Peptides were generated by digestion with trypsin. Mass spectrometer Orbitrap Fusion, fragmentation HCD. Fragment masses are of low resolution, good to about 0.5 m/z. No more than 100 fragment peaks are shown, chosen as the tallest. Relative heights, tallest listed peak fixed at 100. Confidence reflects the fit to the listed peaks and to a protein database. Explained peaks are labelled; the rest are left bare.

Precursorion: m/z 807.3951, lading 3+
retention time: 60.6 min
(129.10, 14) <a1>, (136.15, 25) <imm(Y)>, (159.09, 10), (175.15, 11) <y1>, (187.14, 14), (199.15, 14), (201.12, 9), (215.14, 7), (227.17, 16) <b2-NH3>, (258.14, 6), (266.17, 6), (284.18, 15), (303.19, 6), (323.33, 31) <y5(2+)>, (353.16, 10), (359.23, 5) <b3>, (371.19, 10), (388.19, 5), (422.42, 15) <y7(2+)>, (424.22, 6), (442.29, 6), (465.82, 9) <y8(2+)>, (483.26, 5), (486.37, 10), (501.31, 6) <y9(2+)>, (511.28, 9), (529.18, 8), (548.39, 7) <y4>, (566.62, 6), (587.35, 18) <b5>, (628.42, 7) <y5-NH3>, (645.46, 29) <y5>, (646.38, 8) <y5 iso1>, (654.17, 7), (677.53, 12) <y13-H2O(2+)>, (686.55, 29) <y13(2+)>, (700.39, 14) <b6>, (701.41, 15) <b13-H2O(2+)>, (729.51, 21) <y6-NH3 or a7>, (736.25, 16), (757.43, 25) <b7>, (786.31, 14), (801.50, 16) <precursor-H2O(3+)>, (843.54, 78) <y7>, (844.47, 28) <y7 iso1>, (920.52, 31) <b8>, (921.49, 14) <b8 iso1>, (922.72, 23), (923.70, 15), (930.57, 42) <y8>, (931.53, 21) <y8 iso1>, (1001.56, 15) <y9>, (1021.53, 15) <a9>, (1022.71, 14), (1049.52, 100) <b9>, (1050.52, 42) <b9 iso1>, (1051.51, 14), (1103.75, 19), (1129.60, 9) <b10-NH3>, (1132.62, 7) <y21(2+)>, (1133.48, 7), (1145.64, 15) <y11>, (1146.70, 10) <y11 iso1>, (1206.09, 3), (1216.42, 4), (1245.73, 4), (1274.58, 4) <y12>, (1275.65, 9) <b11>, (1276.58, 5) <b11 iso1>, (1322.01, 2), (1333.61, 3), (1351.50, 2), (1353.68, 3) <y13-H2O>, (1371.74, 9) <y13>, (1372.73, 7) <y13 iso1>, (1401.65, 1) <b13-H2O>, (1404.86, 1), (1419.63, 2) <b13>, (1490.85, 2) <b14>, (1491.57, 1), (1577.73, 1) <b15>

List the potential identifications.
1. RSDLDLGYEPEGSASPTPPYLR - 0.99

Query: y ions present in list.
y1, y4, y5, y7, y8, y9, y11, y12, y13 and y21.